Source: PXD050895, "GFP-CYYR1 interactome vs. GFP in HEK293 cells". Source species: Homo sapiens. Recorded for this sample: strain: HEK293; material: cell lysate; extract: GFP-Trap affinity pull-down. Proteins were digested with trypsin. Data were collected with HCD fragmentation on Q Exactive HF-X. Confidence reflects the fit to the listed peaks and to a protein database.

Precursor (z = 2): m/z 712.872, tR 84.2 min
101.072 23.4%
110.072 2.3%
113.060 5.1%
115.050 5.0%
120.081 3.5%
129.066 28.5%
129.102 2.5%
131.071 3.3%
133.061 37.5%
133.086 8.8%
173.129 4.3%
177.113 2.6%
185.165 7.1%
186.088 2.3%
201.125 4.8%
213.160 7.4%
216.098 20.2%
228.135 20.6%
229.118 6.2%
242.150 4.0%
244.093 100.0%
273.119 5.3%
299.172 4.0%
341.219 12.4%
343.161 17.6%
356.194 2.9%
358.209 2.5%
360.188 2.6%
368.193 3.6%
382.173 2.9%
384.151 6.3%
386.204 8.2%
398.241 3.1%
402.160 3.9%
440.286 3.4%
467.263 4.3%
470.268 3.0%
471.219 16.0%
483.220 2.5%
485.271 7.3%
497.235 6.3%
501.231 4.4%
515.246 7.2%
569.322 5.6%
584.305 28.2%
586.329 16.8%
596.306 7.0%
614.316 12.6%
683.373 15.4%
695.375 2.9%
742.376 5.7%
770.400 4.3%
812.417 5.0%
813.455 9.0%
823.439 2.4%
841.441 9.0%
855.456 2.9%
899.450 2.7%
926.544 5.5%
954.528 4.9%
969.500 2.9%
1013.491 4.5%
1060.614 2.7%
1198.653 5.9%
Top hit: VLQDLSSKTYDR
Certainty: probable
PTMs: none; Elemental formula: C61H101N17O22; Matched intensity: 12%; Bond coverage: 4 of 11; From protein: Ewing's tumor-associated antigen 1 (ETAA1, Q9NY74); Residues: 443-454; Taxon: Homo sapiens; Observed mass: 1423.729 Da; Order not fixed by the main ion series: V1-L2, S6-R12
Peak annotations: 101.072 (Q immonium), 185.165 (a2), 213.160 (b2), 273.119 (y2-NH3), 341.219 (b3), 569.322 (b5), 954.528 (b9-H2O), 969.500 (y8)